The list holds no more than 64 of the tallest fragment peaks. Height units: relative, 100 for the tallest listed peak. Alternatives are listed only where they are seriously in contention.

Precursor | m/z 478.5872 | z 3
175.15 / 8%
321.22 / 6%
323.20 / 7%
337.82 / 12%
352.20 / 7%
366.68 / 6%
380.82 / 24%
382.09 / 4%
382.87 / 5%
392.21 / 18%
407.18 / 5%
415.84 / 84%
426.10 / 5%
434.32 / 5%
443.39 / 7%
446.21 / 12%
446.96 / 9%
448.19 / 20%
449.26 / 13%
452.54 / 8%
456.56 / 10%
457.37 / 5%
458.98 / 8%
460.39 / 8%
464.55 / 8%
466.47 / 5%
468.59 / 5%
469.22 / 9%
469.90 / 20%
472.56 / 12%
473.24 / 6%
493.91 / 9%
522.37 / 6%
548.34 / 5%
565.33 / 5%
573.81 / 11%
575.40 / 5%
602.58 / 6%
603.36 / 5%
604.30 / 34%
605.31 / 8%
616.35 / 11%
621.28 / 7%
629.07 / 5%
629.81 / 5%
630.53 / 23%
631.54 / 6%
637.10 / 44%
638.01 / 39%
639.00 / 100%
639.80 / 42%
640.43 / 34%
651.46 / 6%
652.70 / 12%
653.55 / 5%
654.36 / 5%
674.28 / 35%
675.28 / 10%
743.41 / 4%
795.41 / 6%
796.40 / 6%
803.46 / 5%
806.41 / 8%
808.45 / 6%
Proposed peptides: {"[TMTpro]-SPDRPEC[Carbamidomethyl]IR": "99%"}
Theoretical neutral mass: 1432.7417 Da
Precursor error: -1.4 ppm
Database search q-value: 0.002
Taxon: Homo sapiens
Precursor neutral mass: 1432.740 Da
Order not shown by the fragments: P5-E6
Matched peaks:
175.15 / 8% y1
321.22 / 6% none
323.20 / 7% none
337.82 / 12% y5 2+
352.20 / 7% none
366.68 / 6% none
380.82 / 24% b4 2+
382.09 / 4% none
382.87 / 5% none
392.21 / 18% b1
407.18 / 5% none
415.84 / 84% y6 2+
426.10 / 5% none
434.32 / 5% none
443.39 / 7% none
446.21 / 12% none
446.96 / 9% none
448.19 / 20% y3
449.26 / 13% none
452.54 / 8% none
456.56 / 10% none
457.37 / 5% none
458.98 / 8% none
460.39 / 8% none
464.55 / 8% none
466.47 / 5% none
468.59 / 5% none
469.22 / 9% none
469.90 / 20% none
472.56 / 12% precursor-H2O 3+
473.24 / 6% y7 2+
493.91 / 9% b6 2+
522.37 / 6% none
548.34 / 5% none
565.33 / 5% none
573.81 / 11% b7 2+
575.40 / 5% none
602.58 / 6% none
603.36 / 5% none
604.30 / 34% b3
605.31 / 8% b3 iso1
616.35 / 11% none
621.28 / 7% none
629.07 / 5% none
629.81 / 5% none
630.53 / 23% b8 2+
631.54 / 6% none
637.10 / 44% none
638.01 / 39% none
639.00 / 100% none
639.80 / 42% none
640.43 / 34% none
651.46 / 6% none
652.70 / 12% none
653.55 / 5% none
654.36 / 5% none
674.28 / 35% y5
675.28 / 10% y5 iso1
743.41 / 4% none
795.41 / 6% none
796.40 / 6% none
803.46 / 5% none
806.41 / 8% none
808.45 / 6% none

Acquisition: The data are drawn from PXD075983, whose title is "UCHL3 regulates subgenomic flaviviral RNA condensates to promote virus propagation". Organism of origin: Homo sapiens. Sample conditions: strain: HEK293; material: streptavidin pulldown of cell lysate; extract: biotinylated proteins (BASU proximity labelling, streptavidin enrichment); mixed conditions: ZIKV sfRNA-BoxB or control RNA motif, Zika virus or mock infection. Protein cleavage by trypsin. Run on Q Exactive HF, fragmented with CID. The fragment scans are low resolution (about ±0.5 m/z).